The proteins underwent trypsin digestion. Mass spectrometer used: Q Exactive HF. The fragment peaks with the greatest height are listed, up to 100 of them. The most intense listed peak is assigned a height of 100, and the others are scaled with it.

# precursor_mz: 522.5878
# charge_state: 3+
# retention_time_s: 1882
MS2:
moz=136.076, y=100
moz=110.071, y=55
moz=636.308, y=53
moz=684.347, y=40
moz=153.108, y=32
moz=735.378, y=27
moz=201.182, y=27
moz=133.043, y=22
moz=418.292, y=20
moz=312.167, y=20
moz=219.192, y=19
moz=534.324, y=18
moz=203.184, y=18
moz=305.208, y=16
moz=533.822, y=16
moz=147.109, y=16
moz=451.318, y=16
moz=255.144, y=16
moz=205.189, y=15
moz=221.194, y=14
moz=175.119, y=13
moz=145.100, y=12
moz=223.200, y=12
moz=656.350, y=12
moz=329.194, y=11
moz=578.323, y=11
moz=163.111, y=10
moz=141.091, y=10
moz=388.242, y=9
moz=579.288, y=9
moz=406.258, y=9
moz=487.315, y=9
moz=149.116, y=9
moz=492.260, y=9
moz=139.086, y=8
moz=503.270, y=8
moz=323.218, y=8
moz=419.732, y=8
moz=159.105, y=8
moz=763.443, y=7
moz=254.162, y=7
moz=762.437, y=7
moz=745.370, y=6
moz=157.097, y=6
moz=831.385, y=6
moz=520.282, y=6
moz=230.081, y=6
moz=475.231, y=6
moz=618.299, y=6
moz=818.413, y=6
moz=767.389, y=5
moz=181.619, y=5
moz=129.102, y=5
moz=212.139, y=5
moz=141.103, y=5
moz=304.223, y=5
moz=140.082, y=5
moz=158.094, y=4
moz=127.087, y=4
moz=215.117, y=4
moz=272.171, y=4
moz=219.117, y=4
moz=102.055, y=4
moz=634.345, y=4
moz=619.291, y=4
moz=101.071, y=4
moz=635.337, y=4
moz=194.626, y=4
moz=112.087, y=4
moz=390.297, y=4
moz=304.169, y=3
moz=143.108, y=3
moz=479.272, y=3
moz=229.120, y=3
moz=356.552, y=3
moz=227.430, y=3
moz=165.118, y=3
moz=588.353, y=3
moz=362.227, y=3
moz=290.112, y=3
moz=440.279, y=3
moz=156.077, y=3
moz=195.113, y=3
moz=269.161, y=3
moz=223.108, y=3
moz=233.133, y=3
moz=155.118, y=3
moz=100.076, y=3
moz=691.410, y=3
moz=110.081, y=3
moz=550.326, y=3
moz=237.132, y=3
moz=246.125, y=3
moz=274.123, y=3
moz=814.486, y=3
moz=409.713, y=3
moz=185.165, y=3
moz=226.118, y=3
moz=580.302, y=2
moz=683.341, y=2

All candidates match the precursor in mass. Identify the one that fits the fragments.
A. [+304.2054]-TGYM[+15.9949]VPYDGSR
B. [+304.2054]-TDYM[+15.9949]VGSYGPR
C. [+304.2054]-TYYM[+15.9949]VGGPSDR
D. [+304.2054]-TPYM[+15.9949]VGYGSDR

B: [+304.2054]-TDYM[+15.9949]VGSYGPR. Matched b and y ions stand at 2 for A, 10 for B, 2 for C and 2 for D.

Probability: 0.99
Peak assignments: 112.09 (imm. R-NH3); 136.08 (imm. Y); 158.09 (y1-NH3+); 175.12 (y1+); 254.16 (y2-H2O+); 255.14 (y2-NH3+); 272.17 (y2+); 312.17 (y3-NH3+); 329.19 (y3+); 406.26 (b1+); 475.23 (y4-NH3+); 492.26 (y4+); 579.29 (y5+); 618.30 (y6-H2O+); 636.31 (y6+); 656.35 (a3+); 684.35 (b3+); 735.38 (y7+); 767.39 (b4-CH4SO+); 818.41 (y8-CH4SO+); 831.39 (b4+)